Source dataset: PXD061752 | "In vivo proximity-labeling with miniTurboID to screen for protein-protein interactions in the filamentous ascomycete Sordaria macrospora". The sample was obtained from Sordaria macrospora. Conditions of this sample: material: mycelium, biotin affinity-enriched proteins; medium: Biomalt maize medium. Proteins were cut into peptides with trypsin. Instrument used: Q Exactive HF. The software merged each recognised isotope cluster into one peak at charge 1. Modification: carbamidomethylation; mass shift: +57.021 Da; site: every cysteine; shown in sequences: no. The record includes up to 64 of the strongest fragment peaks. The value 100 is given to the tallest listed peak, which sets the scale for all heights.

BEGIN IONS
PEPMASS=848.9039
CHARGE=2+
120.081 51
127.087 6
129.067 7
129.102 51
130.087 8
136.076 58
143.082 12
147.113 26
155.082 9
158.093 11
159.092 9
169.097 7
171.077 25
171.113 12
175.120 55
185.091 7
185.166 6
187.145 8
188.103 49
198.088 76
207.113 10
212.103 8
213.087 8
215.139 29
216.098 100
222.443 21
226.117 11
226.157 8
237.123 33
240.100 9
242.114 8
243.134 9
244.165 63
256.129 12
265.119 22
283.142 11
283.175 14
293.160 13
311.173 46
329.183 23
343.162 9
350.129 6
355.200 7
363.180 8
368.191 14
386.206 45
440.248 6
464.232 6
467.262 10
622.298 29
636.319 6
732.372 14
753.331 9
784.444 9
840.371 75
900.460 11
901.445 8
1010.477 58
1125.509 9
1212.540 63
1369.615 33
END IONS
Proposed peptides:
#1 NTIGVSDGISMGTTGMR (prob. 0.99)
Molecular formula: C67H117N21O26S2; Precursor error: +0.7 ppm; Explained intensity: 53%; Bonds covered: 12 of 16; Peptide ends: one end was not made by the enzyme
Assignments: 158.093 = y1-NH3, 171.113 = internal IG, 175.120 = y1, 187.145 = internal TI-CO, 188.103 = a2, 198.088 = b2-H2O, 215.139 = internal TI, 216.098 = b2, 311.173 = b3-H2O, 329.183 = b3, 363.180 = y3, 368.191 = b4-H2O, 386.206 = b4, 464.232 = y4, 467.262 = b5-H2O, 622.298 = y6, 753.331 = y7, 840.371 = y8, 1010.477 = y10, 1125.509 = y11, 1212.540 = y12